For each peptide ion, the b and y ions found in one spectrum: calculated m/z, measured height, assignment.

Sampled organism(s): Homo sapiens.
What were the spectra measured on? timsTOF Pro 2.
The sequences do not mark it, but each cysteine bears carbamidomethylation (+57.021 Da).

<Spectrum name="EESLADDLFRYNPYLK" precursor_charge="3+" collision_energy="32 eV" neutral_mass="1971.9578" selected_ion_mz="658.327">
<mz_array>757.886 722.367 664.854 346.124 857.391 922.465 607.340 857.944 550.798 520.313 953.520 814.428 259.092 1100.589</mz_array>
<intensity_array>100.00 58.74 51.76 45.63 45.07 38.09 36.62 34.01 33.42 28.20 25.00 24.13 19.19 11.05</intensity_array>
<annotation>"y12^2" "y11^2" "y10^2" "b3" "b14^2" "y15^2" "y9^2" "y14^2" "y8^2" "y4" "y7" "y13^2" "b2" "y8"</annotation>
</Spectrum>

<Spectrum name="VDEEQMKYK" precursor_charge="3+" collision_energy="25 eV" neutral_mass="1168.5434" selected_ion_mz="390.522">
<mz_array>569.312 697.370 310.176 413.710 478.231 535.745 438.271 215.103 826.413 349.189 955.455 473.188 285.159</mz_array>
<intensity_array>100.00 78.86 69.92 67.87 63.43 50.39 49.19 45.12 42.68 24.39 22.77 19.51 10.97</intensity_array>
<annotation>"y4" "y5" "y2" "y6^2" "y7^2" "y8^2" "y3" "b2" "y6" "y5^2" "y7" "b4" "y4^2"</annotation>
</Spectrum>

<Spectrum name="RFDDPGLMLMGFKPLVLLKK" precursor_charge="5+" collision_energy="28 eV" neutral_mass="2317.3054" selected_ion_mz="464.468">
<mz_array>388.292 304.177 419.204 501.376 534.231 693.949 571.887 631.283 810.581 688.305 938.676 600.444 759.469 713.528</mz_array>
<intensity_array>100.00 78.91 76.66 63.87 63.33 54.98 46.12 42.77 39.99 39.45 36.67 32.23 32.23 19.45</intensity_array>
<annotation>"y3" "b2" "b3" "y4" "b4" "y12^2" "y10^2" "b5" "y7" "b6" "y8" "y5" "y13^2" "y6"</annotation>
</Spectrum>

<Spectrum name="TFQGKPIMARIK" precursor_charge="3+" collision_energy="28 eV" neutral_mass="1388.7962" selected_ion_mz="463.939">
<mz_array>571.347 828.512 618.376 731.460 478.807 644.882 377.182 414.760 659.351 416.298 956.607 1013.629 487.335 622.353 772.435</mz_array>
<intensity_array>100.00 66.50 44.58 34.03 32.98 24.80 24.01 22.95 22.42 21.63 19.79 18.74 16.63 16.10 12.67</intensity_array>
<annotation>"y10^2" "y7" "y5" "y6" "y8^2" "y11^2" "b3" "y7^2" "b6" "y3" "y8" "y9" "y4" "b11^2" "b7"</annotation>
</Spectrum>

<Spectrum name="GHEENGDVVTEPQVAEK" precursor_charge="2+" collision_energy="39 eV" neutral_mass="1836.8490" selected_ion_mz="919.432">
<mz_array>453.173 324.130 901.463 446.261 1038.449 671.372 567.216 800.415 1099.599 276.155 739.264 838.333 937.401 624.237 1643.776 1000.531 1214.626 1491.671 1271.648 1167.491</mz_array>
<intensity_array>100.00 96.04 67.04 57.37 47.73 46.58 43.75 43.75 42.60 40.92 40.92 39.21 39.21 38.06 38.06 32.40 31.25 31.25 27.27 23.86</intensity_array>
<annotation>"b4" "b3" "y8" "y4" "b10" "y6" "b5" "y7" "y10" "y2" "b7" "b8" "b9" "b6" "y15" "y9" "y11" "b14" "y12" "b11"</annotation>
</Spectrum>

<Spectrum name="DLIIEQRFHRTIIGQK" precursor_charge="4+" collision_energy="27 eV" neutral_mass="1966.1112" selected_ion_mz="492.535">
<mz_array>628.373 705.386 870.007 756.923 659.409 275.171 342.202 550.322 445.277 332.193 712.388 692.402 813.465</mz_array>
<intensity_array>100.00 97.90 80.42 79.00 76.22 62.94 56.64 53.86 52.44 46.85 42.65 37.77 34.28</intensity_array>
<annotation>"y10^2" "b11^2" "y14^2" "y12^2" "y6" "y2" "b3" "y9^2" "y4" "y3" "b6" "y11^2" "y13^2"</annotation>
</Spectrum>